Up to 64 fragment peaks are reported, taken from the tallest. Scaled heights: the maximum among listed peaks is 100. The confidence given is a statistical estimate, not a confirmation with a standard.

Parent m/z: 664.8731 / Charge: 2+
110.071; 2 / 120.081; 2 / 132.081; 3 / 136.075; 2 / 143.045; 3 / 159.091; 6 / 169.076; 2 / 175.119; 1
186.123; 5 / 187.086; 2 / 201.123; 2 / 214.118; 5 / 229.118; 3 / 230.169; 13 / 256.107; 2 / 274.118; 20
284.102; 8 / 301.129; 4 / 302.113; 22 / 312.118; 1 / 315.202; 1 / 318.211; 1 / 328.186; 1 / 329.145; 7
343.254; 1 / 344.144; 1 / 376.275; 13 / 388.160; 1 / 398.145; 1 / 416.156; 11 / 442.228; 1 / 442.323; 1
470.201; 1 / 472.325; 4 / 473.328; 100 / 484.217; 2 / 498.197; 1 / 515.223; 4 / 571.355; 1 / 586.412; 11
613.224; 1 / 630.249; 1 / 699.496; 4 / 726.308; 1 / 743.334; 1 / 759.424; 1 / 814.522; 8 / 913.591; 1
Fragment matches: y1 +K(tmt) (376.275), y2 +P (473.328), y3 +I (586.412), y4 +L (699.496), y5 +D (814.522), y6 +V (913.591), b2 +DW (302.113), b3 +N (416.156), b4 +V (515.223), b5 +D (630.249), b6 +L (743.334), b2-H2O (284.102), b3-H2O (398.145), b4-NH3 (498.197), b5-NH3 (613.224), b6-NH3 (726.308), a2 (274.118), a3 (388.160), NV-CO internal (186.123), DL-CO internal (201.123), NV internal (214.118), DL internal (229.118), WN internal (301.129), VDL internal (328.186), NVD internal (329.145), NVDL internal (442.228), imm. W (159.091), intact tag (230.169)
Likeliest peptide: DWNVDLIPK(tmt) (prob. 99%)
Modified residues: a TMT 6/10/11-plex tag on K9 | Error: -1.7 ppm | Matched intensity: 88% | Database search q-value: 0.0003 | Measured neutral mass: 1327.732 Da | Order taken from the database: D1-W2

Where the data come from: Taxonomy: Mus musculus. The sample: strain: C57BL/6N; sex: male and female mixed in TMT set. Protein cleavage by trypsin. MS2 spectra: HCD, acquired on Orbitrap Exploris 240.